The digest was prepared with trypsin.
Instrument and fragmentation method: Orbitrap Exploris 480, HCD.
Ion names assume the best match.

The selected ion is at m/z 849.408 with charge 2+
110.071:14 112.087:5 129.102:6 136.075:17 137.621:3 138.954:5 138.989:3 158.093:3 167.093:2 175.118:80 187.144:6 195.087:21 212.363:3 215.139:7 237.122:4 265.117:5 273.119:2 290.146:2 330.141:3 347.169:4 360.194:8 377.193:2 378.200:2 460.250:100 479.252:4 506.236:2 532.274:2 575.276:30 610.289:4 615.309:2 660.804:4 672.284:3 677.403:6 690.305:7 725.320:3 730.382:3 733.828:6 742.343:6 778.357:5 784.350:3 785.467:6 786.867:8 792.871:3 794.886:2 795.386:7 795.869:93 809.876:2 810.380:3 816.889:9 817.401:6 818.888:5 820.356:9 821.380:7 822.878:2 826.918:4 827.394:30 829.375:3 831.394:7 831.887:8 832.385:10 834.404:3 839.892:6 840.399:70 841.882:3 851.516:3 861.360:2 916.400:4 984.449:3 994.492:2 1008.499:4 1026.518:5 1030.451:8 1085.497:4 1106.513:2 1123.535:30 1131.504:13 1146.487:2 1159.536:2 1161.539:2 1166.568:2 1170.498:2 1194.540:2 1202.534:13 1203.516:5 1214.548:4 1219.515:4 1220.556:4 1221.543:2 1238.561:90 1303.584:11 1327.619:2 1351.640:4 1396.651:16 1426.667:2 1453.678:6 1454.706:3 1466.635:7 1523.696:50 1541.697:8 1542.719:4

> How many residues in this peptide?
Its length is 15 residues.

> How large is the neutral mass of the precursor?
From (m/z − 1.00728) × 2 we get 1696.801 Da.

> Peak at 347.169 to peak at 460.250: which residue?
They sit 113.081 apart, and that matches leucine or isoleucine (L/I) (residue mass 113.084).

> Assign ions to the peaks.
175.12 -> y1 +R | 290.15 -> y2 +D | 347.17 -> y3 +G | 460.25 -> y4 +L | 575.28 -> y5 +D | 690.31 -> y6 +D | 610.29 -> y11^2 | 660.80 -> y12^2 +T | 742.34 -> y13^2 +Y | 792.87 -> y14^2 +T | 215.14 -> b2 +LT | 378.20 -> b3 +Y | 479.25 -> b4 +T | 1008.50 -> b9 | 1123.54 -> b10 +D | 1238.56 -> b11 +D | 1351.64 -> b12 +L | 1523.70 -> b14 +GD | 158.09 -> y1-NH3 | 273.12 -> y2-NH3 | 330.14 -> y3-NH3 | 672.28 -> y6-H2O | 829.38 -> y7-NH3 | 916.40 -> y8-NH3 | 1030.45 -> y9-NH3 | 1131.50 -> y10-NH3 | 1202.53 -> y11-NH3 | 1303.58 -> y12-NH3 | 1466.64 -> y13-NH3 | 733.83 -> y13-NH3^2 | 784.35 -> y14-NH3^2 | 360.19 -> b3-H2O | 532.27 -> b5-H2O | 834.40 -> b8-H2O | 1106.51 -> b10-NH3 | 1220.56 -> b11-H2O | 1221.54 -> b11-NH3 | 187.14 -> a2 | 840.40 -> parent-H2O^2 | 237.12 -> int TY-CO | 265.12 -> int TY | 112.09 -> R-NH3 immonium | 136.08 -> Y immonium

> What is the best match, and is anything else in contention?
1. LTYTATNSRDDLGDR (confidence 90%)
2. ITYTATNSRDDLGDR (confidence 10%)

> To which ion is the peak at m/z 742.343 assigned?
m/z 742.343 is due to y13^2, that is, the last 13 residues (YTATNSRDDLGDR), charge 2+.

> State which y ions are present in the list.
y1, y2, y3, y4, y5, y6, y11, y12, y13 and y14.

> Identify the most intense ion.
Peak at m/z 460.250, assigned y4: the last 4 residues (LGDR), charge 1+.